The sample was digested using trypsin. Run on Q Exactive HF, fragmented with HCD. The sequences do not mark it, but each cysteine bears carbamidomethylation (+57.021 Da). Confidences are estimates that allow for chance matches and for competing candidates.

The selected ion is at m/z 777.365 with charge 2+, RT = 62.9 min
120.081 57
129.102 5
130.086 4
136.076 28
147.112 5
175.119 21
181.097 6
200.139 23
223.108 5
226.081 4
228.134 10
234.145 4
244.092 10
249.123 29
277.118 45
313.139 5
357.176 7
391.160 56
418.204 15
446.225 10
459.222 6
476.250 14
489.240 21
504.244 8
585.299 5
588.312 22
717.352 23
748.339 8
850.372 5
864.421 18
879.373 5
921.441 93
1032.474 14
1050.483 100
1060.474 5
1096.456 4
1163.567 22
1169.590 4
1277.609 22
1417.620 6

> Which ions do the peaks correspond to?
175.119 y1 +R | 418.204 y4 +GAD | 489.240 y5 +A | 588.312 y6 +V | 717.352 y7 +E | 864.421 y8 +F | 921.441 y9 +G | 1050.483 y10 +E | 1163.567 y11 +I | 1277.609 y12 +N | 277.118 b2 +FE | 391.160 b3 +N | 504.244 b4 +I | 1032.474 y10-H2O | 249.123 a2 | 476.250 a4 | 200.139 NI-CO internal | 226.081 EN-H2O internal | 228.134 NI internal | 244.092 EN internal | 357.176 ENI internal | 120.081 immonium F

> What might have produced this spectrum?
FENIEGFEVAGADR
Reliability: very high
Also possible: none

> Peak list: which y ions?
y1, y4, y5, y6, y7, y8, y9, y10, y11 and y12.